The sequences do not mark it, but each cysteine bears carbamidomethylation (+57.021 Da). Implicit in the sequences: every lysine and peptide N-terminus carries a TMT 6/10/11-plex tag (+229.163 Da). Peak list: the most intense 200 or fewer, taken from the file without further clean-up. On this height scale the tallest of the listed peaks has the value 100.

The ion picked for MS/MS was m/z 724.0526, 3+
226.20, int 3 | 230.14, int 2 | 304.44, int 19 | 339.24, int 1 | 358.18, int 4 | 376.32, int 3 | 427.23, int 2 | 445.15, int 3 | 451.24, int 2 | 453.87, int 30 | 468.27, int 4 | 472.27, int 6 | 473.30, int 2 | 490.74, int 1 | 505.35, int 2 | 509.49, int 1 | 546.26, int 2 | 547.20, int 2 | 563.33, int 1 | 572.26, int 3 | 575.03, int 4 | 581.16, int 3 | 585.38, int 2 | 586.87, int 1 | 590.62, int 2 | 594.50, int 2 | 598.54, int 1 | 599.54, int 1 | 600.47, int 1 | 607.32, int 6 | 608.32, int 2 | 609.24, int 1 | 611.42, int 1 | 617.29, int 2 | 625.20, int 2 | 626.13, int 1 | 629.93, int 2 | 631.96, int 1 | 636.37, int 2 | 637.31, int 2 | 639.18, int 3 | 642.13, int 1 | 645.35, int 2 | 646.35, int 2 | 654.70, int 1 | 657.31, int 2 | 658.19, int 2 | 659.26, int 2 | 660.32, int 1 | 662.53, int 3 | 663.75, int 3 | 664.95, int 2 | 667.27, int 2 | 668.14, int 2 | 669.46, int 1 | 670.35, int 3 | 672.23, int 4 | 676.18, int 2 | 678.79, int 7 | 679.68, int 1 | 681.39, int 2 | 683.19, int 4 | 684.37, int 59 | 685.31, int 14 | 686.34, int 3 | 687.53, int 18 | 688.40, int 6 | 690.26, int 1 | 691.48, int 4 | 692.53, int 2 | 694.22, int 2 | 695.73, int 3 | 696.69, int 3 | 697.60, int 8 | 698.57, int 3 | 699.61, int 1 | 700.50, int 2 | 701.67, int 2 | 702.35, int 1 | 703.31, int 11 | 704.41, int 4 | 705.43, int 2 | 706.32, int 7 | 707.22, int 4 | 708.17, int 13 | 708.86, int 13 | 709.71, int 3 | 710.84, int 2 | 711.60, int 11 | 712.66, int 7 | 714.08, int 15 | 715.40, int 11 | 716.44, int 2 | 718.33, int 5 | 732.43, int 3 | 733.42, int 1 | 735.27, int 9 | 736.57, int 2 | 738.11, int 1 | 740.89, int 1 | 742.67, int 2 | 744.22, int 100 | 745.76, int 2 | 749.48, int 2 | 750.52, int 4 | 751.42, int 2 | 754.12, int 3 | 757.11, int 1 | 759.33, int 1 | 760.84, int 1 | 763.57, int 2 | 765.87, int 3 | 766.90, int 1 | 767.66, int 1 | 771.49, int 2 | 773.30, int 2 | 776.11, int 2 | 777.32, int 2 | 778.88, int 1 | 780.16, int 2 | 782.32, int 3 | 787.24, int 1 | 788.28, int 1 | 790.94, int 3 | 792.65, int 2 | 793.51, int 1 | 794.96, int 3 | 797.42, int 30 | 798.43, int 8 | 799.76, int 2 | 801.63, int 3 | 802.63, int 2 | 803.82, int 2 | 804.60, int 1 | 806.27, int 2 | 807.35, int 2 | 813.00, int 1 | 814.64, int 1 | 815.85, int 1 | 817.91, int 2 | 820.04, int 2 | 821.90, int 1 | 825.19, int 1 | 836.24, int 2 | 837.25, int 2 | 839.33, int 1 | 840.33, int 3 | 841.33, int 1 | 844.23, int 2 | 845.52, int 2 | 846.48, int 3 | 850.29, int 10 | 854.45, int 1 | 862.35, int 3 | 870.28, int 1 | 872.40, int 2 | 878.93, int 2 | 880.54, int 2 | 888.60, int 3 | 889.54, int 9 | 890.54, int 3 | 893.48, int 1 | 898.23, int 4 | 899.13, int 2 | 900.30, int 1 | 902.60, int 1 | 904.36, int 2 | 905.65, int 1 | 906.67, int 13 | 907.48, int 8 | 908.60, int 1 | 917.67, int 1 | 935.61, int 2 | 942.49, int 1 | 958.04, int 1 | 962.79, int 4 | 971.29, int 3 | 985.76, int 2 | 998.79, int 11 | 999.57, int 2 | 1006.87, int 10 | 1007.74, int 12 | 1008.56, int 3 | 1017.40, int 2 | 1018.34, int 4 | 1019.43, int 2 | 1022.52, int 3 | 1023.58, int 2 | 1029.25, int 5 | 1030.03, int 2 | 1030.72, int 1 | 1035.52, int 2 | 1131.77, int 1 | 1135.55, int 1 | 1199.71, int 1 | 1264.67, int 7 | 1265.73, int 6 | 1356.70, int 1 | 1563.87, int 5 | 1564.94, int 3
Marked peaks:
744.22	y_12^2+
684.37	b_4
453.87	y_7^2+
797.42	b_5
304.44	y_4^2+
687.53	y_11^2+
685.31	b_4 isotope
906.67	y_7
998.79	b_15^2+
850.29	y_14^2+
735.27	y_12-H2O^2+ or y_12-NH3^2+
889.54	y_7-NH3
798.43	b_5 isotope
907.48	y_7 isotope
1264.67	b_9
607.32	y_4
472.27	b_2
1265.73	b_9 isotope
1563.87	b_12
358.18	b_1
575.03	y_9^2+
1564.94	b_12 isotope
801.63	y_13^2+
1022.52	b_7
890.54	y_7-NH3 isotope
608.32	y_4 isotope
473.30	b_2 isotope
1023.58	b_7 isotope
Sequences that fit:
1) QNPDIPQLEPSDYLRR - 99%
Theoretical neutral mass: 2169.1381 Da; Precursor mass error: -1.0 ppm; Matched intensity: 47%; Backbone bonds with an ion: 9 of 15; Protein: Peroxisomal bifunctional enzyme (Ehhadh, P07896); Protein's organism: Rattus norvegicus; Observed mass: 2169.136 Da; Order taken from the database: P6-Q7, L8-E9, P10-D12, Y13-R15

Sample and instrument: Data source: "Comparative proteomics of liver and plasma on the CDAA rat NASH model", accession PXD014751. Organism(s): Rattus norvegicus. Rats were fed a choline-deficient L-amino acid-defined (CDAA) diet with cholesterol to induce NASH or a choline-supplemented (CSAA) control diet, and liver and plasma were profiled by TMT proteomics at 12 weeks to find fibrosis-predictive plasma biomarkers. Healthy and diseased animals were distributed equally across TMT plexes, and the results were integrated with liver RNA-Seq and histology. Sample conditions: strain: Han Wistar (RjHan:WI); time: 12 weeks on diet; diet: CDAA and CSAA animals mixed in one TMT plex. For digestion, trypsin was used. Fragment spectra were generated by CID and measured on Orbitrap Fusion Lumos. Fragment m/z values are accurate only to about 0.5.